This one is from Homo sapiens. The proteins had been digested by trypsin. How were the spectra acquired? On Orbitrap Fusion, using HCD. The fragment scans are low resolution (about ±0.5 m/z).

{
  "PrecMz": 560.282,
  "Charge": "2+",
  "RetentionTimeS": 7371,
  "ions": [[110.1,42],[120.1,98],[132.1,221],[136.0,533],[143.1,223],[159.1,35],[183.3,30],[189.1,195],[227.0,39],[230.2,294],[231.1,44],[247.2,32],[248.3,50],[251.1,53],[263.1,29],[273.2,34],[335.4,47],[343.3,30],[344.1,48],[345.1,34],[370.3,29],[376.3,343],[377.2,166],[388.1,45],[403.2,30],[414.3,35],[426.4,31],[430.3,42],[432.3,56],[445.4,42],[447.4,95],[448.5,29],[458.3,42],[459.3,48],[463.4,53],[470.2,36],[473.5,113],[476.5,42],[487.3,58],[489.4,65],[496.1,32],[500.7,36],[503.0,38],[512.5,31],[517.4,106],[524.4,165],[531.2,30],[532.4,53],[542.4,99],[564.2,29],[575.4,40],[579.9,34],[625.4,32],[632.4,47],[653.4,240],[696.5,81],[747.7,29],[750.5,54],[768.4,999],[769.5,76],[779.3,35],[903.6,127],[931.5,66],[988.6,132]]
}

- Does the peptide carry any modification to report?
  Yes. What should be reported: a TMT 6/10/11-plex tag on the N-terminus.

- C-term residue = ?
  L/I, that is, leucine or isoleucine.

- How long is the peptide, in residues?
  Residue count: 7.

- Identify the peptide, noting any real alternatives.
  [TMT6plex]-FFEDYGL
Confidence: 0.98

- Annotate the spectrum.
  * 768.4 = b4
* 136.0 = immonium Y
* 653.4 = b3
* 132.1 = y1
* 189.1 = y2
* 377.2 = b1
* 524.4 = b2
* 988.6 = b6
* 903.6 = a5
* 120.1 = immonium F
* 769.5 = b4 iso1
* 931.5 = b5
* 750.5 = b4-H2O
* 625.4 = a3

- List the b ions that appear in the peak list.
  b1, b2, b3, b4, b5 and b6.

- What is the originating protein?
  Heat shock protein 75 kDa, mitochondrial (TRAP1, Q12931), residues 440 to 446.

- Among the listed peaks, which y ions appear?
  y1 and y2.